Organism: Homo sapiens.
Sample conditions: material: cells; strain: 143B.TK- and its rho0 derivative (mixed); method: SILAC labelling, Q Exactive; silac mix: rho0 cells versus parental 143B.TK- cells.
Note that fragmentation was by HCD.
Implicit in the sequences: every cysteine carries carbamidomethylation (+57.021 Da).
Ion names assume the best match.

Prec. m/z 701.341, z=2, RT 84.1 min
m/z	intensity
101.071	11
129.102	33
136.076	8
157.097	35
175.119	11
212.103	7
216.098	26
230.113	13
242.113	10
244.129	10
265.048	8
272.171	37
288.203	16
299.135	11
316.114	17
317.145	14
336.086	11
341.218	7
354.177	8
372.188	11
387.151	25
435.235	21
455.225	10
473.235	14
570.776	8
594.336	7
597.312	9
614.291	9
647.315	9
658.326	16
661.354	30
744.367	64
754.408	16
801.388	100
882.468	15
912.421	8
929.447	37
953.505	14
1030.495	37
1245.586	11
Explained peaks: 101.071 immonium Q, 129.102 a1, 136.076 immonium Y, 157.097 b1, 175.119 y1, 212.103 int(QT-H2O), 216.098 int(SQ), 230.113 int(QT), 244.129 b2, 272.171 y2, 299.135 int(SQT-H2O), 317.145 int(SQT), 354.177 b3-H2O, 372.188 b3, 435.235 y3, 455.225 b4-H2O, 473.235 b4, 570.776 y10-H2O^2, 614.291 y11-H2O^2, 647.315 y5, 744.367 y6, 801.388 y7, 912.421 y8-NH3, 929.447 y8, 1030.495 y9, 1245.586 y11
First choice: (carb)-LSQTQGPPDYPR (confident)
Calculated mass: 1400.6684 Da
Intensity explained: 74%
Source protein: Large ribosomal subunit protein mL49 (MRPL49, Q13405)
Protein positions: 26-37
Protein's organism: Homo sapiens
Neutral mass: 1400.667 Da
Residues the ladder does not order: P8-D9